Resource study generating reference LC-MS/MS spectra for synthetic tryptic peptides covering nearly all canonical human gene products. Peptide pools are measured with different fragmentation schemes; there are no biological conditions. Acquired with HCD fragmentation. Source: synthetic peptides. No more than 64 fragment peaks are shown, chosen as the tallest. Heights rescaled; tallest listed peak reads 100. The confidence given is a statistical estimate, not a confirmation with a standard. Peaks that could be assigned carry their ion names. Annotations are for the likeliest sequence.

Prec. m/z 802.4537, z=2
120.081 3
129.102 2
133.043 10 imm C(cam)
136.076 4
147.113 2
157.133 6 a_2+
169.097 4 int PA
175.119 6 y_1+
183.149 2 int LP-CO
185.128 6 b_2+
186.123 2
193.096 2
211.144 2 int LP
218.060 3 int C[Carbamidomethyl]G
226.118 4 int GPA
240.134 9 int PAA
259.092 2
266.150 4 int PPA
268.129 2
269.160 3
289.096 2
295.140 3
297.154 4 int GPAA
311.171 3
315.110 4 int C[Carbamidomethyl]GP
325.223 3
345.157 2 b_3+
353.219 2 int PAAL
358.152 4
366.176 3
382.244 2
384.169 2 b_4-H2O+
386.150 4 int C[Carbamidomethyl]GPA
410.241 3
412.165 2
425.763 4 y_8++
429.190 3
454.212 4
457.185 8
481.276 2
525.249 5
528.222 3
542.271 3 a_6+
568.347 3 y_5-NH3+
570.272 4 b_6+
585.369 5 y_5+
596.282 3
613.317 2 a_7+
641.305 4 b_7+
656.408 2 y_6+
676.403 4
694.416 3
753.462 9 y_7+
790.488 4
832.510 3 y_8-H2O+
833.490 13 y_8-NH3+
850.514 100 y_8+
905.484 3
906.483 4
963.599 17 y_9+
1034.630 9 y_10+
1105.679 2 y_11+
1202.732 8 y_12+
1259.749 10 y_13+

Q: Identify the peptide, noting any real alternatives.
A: ALC[Carbamidomethyl]GPAALPPAPSLLR, high

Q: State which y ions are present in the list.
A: y1, y5, y6, y7, y8, y9, y10, y11, y12 and y13.

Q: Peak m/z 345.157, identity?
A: Peak at m/z 345.157, assigned b_3+: the first 3 residues (ALC), charge 1+.